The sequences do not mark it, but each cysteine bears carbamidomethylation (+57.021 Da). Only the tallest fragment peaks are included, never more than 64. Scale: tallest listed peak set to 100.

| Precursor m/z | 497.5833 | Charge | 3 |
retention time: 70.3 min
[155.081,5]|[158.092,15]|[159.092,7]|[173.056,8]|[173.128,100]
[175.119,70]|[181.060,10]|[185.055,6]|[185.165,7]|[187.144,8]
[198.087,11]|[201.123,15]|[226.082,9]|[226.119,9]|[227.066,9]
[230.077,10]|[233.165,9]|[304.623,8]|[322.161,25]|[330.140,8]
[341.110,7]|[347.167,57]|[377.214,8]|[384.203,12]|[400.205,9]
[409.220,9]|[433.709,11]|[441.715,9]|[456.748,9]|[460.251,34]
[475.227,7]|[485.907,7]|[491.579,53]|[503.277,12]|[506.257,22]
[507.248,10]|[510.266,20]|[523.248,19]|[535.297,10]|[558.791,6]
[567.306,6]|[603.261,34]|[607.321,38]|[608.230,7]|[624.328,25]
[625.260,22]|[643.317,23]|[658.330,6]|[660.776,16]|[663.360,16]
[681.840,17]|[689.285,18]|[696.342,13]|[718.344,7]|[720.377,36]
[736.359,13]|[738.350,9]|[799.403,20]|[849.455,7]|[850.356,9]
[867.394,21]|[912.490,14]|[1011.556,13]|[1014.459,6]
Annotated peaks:
mz,ion
158.092,y1-NH3
173.056,internal GD
175.119,y1
226.082,b2-H2O
227.066,b2-NH3
230.077,internal DN
330.140,a3
341.110,b3-NH3
347.167,y3
433.709,b7-H2O++
460.251,y4
491.579,p-H2O+++
503.277,y8++
507.248,b8-H2O++
558.791,y9-NH3++
567.306,y9++
607.321,y5
624.328,y10++
681.840,y11++
736.359,y6
738.350,b6-NH3
867.394,b7-NH3
1014.459,b8-NH3
Ranking:
  QDNQRLEFLGDR (prob. 99%)
Modifications: none; Error: +0.5 ppm; Intensity explained: 42%; Bond coverage: 9 of 11; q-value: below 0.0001; Taxon: Ruegeria pomeroyi; Neutral mass: 1489.728 Da; Order not fixed by the main ion series: R5-L6, G10-D11

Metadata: Species listed for the study: Alteromonas macleodii and Ruegeria pomeroyi DSS-3. Recorded for this sample: strain: DSS-3; material: cells; medium: acetate. The proteins underwent trypsin digestion. Mass spectrometer: Orbitrap Fusion.